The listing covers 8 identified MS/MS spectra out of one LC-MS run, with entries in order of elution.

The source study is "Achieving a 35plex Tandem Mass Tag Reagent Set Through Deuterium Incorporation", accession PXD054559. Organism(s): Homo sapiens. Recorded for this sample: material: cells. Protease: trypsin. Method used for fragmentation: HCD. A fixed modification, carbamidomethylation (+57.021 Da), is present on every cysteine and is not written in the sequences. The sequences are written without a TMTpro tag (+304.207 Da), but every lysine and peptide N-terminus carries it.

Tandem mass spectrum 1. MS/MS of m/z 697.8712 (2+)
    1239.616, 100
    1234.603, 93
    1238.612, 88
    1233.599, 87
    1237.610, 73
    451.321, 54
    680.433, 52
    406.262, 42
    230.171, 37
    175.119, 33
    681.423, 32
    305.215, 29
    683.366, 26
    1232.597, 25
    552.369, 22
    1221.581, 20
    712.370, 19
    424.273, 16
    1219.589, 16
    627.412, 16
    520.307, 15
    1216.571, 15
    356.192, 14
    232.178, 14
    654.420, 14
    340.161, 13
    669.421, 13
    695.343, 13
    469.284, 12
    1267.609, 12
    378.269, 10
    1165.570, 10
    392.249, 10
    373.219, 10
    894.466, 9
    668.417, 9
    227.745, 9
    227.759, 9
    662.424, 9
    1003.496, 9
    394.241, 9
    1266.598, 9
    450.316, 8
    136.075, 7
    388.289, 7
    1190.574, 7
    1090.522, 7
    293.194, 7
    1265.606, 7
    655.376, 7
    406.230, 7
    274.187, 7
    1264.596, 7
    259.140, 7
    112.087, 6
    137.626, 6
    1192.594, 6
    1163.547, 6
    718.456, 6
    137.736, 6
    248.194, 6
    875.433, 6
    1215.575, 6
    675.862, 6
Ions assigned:
175.119  y1
373.219  y3
712.370  y6
875.433  y7
1003.496  y8
392.249  b1
520.307  b2
683.366  b3
894.466  b5
259.140  y2-17
356.192  y3-17
695.343  y6-17
655.376  a3
112.087  Imm-R-17
136.075  Imm-Y
305.215  intact tag
Shortlist: {"SQYPNQPTR": "strong, 90%"}
Mass error: +0.3 ppm | Protein: COUP transcription factor 2 (NR2F2, P24468)

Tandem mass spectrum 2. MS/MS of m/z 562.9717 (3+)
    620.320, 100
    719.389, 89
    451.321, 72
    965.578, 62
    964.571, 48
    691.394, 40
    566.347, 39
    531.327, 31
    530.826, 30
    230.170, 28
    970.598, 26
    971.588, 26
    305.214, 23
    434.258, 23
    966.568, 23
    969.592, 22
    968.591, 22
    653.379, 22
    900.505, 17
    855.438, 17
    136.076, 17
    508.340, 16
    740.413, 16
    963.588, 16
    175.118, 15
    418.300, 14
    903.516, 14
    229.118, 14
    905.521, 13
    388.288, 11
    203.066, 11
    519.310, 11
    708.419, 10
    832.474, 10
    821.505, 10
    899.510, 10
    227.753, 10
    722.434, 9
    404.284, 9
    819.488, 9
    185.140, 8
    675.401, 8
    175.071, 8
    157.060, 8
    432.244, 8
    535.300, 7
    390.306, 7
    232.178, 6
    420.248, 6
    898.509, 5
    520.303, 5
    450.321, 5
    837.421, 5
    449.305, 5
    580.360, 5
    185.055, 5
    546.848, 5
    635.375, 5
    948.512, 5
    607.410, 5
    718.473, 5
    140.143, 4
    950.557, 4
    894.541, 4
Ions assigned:
451.321  y1
566.347  y2
653.379  y3
740.413  y4
855.438  y5
434.258  b1
620.320  b3
719.389  b4
832.474  b5
635.375  y3-18
837.421  y5-18
535.300  a2
691.394  a4
305.214  intact tag
Shortlist: {"EEGVIDSSDK": "very strong, 99%"}
Mass error: -2.1 ppm | Protein: Eukaryotic translation initiation factor 5 (EIF5, P55010)

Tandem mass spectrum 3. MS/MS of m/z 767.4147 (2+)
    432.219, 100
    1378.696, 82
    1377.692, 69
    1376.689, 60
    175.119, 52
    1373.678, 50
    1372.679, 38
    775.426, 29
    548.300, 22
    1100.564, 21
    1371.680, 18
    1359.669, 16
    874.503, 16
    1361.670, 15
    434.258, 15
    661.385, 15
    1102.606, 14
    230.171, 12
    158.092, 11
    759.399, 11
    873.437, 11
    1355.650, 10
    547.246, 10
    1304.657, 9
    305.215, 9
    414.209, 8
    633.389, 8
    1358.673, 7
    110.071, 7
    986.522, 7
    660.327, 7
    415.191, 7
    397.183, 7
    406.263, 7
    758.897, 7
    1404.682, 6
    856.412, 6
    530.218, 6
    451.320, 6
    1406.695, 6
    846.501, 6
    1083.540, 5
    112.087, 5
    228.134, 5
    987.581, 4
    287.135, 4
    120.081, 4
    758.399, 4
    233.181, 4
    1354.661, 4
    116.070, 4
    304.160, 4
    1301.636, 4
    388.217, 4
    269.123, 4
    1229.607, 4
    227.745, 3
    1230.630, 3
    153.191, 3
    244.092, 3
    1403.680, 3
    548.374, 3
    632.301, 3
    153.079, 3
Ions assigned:
175.119  y1
304.160  y2
432.219  y3
547.246  y4
660.327  y5
759.399  y6
873.437  y7
986.522  y8
1100.564  y9
434.258  b1
548.300  b2
661.385  b3
775.426  b4
874.503  b5
987.581  b6
1102.606  b7
158.092  y1-17
287.135  y2-17
414.209  y3-18
415.191  y3-17
530.218  y4-17
856.412  y7-17
1083.540  y9-17
406.263  a1
633.389  a3
846.501  a5
758.399  precursor-18^2
758.897  precursor-17^2
228.134  internal NI
244.092  internal DQ
112.087  Imm-R-17
305.215  intact tag
Shortlist: {"ENINVLDQER": "very strong, 99%"}
Mass error: +1.9 ppm | Protein: Serine/threonine-protein phosphatase 6 regulatory ankyrin repeat subunit C (ANKRD52, Q8NB46)

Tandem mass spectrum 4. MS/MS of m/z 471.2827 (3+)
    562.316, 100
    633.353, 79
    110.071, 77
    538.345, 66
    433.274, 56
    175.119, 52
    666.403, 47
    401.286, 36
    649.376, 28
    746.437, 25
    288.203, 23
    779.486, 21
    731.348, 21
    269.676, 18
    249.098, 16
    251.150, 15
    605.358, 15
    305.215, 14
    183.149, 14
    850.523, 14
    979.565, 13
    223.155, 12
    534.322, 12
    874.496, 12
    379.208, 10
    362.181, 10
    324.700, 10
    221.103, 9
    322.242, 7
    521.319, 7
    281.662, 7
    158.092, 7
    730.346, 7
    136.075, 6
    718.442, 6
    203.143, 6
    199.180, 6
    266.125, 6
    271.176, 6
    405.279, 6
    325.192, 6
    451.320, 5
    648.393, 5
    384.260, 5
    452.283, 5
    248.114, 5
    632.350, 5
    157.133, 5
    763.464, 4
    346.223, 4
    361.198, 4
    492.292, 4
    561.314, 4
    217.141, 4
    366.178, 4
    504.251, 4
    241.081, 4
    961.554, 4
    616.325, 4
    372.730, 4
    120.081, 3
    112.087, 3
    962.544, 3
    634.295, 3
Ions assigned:
175.119  y1
288.203  y2
401.286  y3
538.345  y4
269.676  y4^2
666.403  y5
779.486  y6
850.523  y7
979.565  y8
433.274  b1
562.316  b2
633.353  b3
746.437  b4
874.496  b5
158.092  y1-17
271.176  y2-17
384.260  y3-17
521.319  y4-17
649.376  y5-17
325.192  y5-17^2
961.554  y8-18
962.544  y8-17
616.325  b3-17
405.279  a1
534.322  a2
605.358  a3
718.442  a4
223.155  internal HL-28
251.150  internal HL
266.125  internal QH
379.208  internal LQH
492.292  internal LQHL
110.071  Imm-H
112.087  Imm-R-17
305.215  intact tag
Shortlist: {"QEALQHLIR": "very strong, 99%"}
Mass error: -0.4 ppm | Protein: Chromodomain-helicase-DNA-binding protein 1 (CHD1, O14646)

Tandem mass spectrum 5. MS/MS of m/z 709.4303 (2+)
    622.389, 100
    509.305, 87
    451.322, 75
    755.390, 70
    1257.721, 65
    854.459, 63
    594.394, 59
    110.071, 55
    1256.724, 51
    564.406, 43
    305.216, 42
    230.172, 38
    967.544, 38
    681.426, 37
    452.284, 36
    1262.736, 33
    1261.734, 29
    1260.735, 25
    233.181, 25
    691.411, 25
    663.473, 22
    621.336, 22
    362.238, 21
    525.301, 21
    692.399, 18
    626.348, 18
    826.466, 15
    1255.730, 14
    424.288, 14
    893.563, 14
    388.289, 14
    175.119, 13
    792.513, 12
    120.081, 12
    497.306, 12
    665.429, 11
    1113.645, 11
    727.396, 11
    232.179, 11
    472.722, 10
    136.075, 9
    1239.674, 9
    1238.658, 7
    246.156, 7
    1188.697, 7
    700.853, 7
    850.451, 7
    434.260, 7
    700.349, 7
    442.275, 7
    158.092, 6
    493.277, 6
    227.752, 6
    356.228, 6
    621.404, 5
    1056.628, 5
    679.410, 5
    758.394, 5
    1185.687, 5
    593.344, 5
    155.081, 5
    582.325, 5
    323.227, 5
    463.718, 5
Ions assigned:
451.322  y1
564.406  y2
663.473  y3
792.513  y4
893.563  y5
1056.628  y6
362.238  b1
525.301  b2
626.348  b3
755.390  b4
854.459  b5
967.544  b6
497.306  a2
727.396  a4
826.466  a5
136.075  Imm-Y
305.216  intact tag
Shortlist: {"GYTEVLK": "very strong, 99%"}
Mass error: -0.9 ppm | Protein: Protein phosphatase 1 regulatory subunit 12A (PPP1R12A, O14974)

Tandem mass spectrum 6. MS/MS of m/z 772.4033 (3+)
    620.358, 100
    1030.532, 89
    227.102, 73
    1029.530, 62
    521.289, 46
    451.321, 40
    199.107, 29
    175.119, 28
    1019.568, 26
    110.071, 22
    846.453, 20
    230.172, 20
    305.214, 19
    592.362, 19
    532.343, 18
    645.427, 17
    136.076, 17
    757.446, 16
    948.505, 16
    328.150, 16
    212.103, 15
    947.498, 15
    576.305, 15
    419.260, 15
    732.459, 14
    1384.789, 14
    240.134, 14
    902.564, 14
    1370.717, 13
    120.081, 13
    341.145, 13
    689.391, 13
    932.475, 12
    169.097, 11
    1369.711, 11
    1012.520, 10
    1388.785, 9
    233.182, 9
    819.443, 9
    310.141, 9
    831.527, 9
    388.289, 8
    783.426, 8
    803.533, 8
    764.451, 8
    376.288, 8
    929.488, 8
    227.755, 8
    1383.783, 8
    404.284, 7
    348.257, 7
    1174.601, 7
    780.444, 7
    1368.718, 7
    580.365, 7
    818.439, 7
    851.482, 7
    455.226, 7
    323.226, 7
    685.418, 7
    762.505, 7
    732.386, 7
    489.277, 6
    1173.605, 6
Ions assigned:
175.119  y1
489.277  y4
576.305  y5
689.391  y6
818.439  y7
932.475  y8
1029.530  y9
1368.718  y12
521.289  b2
620.358  b3
846.453  b5
947.498  b6
1173.605  b8
929.488  b6-18
592.362  a3
310.141  internal PET-18
328.150  internal PET
341.145  internal PNE
305.214  intact tag
948.505  b6 M+1
1174.601  b8 M+1
1369.711  y12 M+1
1370.717  y12 M+2
Shortlist: {"SEVPETPEIPNELSSNIR": "very strong, 99%"}
Mass error: -4.2 ppm | Protein: TRAF3-interacting protein 1 (TRAF3IP1, Q8TDR0)

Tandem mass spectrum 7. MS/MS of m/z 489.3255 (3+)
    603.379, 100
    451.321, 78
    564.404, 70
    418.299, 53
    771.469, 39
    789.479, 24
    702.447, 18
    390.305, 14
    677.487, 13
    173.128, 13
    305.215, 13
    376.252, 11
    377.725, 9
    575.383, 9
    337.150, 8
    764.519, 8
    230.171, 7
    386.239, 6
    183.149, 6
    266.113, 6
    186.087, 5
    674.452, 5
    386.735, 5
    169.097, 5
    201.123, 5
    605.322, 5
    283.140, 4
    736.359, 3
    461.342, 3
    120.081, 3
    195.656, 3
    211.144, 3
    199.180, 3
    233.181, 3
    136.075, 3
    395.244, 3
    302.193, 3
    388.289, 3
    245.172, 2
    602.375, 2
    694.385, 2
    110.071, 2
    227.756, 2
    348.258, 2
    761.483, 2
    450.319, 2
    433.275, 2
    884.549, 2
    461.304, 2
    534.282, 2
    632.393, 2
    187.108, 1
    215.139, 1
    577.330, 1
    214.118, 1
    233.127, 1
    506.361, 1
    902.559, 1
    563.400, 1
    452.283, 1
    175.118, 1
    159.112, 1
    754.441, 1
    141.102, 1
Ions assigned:
451.321  y1
564.404  y2
677.487  y3
764.519  y4
418.299  b1
603.379  b3
702.447  b4
789.479  b5
902.559  b6
771.469  b5-18
884.549  b6-18
390.305  a1
461.342  a2
575.383  a3
674.452  a4
761.483  a5
159.112  internal VS-28
169.097  internal VS-18
173.128  internal SI-28
186.087  internal AN
187.108  internal VS
201.123  internal SI
214.118  internal NV
305.215  intact tag
Shortlist: {"IANVSILK": "very strong, 99%"}
Mass error: +1.5 ppm | Protein: Vacuolar protein sorting-associated protein 33B (VPS33B, Q9H267)

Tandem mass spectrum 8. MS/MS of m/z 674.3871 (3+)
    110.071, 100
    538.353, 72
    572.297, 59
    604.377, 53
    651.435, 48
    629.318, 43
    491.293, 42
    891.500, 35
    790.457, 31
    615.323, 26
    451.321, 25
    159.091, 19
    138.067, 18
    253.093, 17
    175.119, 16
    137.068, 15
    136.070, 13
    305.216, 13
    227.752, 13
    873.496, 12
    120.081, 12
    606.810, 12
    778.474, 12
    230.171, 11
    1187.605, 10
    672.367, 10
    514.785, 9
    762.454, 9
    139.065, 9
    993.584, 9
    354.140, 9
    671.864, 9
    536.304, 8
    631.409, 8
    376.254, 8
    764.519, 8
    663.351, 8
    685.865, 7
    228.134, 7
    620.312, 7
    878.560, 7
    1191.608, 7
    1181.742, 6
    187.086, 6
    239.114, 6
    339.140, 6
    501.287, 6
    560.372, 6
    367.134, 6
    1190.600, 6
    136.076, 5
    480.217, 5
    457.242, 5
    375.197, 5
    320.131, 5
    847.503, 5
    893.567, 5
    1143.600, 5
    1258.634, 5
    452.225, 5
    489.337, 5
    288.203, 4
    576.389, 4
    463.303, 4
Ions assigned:
451.321  y1
538.353  y2
651.435  y3
764.519  y4
878.560  y5
993.584  y6
491.293  b1
604.377  b2
790.457  b3
891.500  b4
514.785  b5^2
1143.600  b6
572.297  b6^2
629.318  b7^2
685.865  b8^2
873.496  b4-18
620.312  b7-18^2
463.303  a1
576.389  a2
762.454  a3
228.134  internal NI
239.114  internal TH
253.093  internal HD
354.140  internal THD
367.134  internal HDN
480.217  internal HDNI
110.071  Imm-H
159.091  Imm-W
305.216  intact tag
Shortlist: {"WIWTHDNIISK": "very strong, 99%"}
Mass error: +0.2 ppm | Protein: Little elongation complex subunit 1 (ICE1, Q9Y2F5)